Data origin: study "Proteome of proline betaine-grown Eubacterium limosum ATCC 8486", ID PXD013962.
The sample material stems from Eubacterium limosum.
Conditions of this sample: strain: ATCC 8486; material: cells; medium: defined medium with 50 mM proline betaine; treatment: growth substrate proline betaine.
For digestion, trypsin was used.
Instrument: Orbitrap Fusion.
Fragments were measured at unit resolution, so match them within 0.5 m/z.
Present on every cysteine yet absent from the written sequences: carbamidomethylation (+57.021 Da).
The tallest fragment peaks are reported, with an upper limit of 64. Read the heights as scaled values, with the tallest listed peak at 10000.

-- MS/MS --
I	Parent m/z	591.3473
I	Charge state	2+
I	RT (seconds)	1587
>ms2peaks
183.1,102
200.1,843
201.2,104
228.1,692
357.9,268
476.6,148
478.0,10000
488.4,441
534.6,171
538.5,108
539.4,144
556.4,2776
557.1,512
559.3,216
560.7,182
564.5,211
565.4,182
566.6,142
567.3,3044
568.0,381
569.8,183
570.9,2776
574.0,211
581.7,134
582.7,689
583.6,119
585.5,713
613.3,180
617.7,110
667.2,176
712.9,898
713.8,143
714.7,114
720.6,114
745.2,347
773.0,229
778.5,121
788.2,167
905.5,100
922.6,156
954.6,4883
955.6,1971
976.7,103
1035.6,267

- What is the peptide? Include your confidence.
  {"NLPENQLLIK": 0.98}

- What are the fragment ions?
  478.0 = y8^2, 954.6 = y8, 955.6 = y8+i, 200.1 = a2, 228.1 = b2, 1035.6 = b9

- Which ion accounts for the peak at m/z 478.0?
  Ion: y8^2. m/z: 478.0. Corresponds to the last 8 residues (PENQLLIK), charge 2+.

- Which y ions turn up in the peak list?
  y8.